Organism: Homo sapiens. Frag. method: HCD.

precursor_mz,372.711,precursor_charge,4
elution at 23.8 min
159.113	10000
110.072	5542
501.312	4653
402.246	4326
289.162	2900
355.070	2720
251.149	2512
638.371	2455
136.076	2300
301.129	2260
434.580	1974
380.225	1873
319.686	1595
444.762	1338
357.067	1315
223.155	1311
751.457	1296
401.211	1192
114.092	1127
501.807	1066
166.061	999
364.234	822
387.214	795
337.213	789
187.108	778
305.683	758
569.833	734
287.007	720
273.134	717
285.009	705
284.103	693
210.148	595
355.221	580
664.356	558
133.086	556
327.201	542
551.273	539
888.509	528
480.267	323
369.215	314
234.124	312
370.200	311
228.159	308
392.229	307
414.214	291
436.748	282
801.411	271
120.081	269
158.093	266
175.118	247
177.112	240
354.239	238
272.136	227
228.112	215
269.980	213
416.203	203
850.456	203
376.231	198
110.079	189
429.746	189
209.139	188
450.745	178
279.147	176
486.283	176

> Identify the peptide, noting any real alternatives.
SVYHLHIHVLGGR, 0.99

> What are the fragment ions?
159.113 (a2); 110.072 (imm. H); 501.312 (y5); 402.246 (y4); 289.162 (y3); 251.149 (int(HL)); 638.371 (y6); 136.076 (imm. Y); 301.129 (int(YH)); 434.580 (y11+++); 380.225 (y10+++); 319.686 (y6++); 444.762 (y8++); 223.155 (int(HL-CO)); 751.457 (y7); 364.234 (int(LHI)); 187.108 (b2); 569.833 (y10++); 273.134 (int(YH-CO)); 327.201 (int(VLGG)); 551.273 (int(YHLH)); 888.509 (y8); 414.214 (int(YHL)); 158.093 (y1-NH3); 175.118 (y1); 272.136 (y3-NH3); 850.456 (b7); 376.231 (y7++)

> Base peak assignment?
m/z 159.113: a2, the first 2 residues (SV), charge 1+, minus CO.

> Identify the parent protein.
Adenosine 5'-monophosphoramidase HINT2 (HINT2, Q9BX68), residues 144 to 156.

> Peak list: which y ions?
y1, y3, y4, y5, y6, y7, y8, y10 and y11.

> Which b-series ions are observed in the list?
b2 and b7.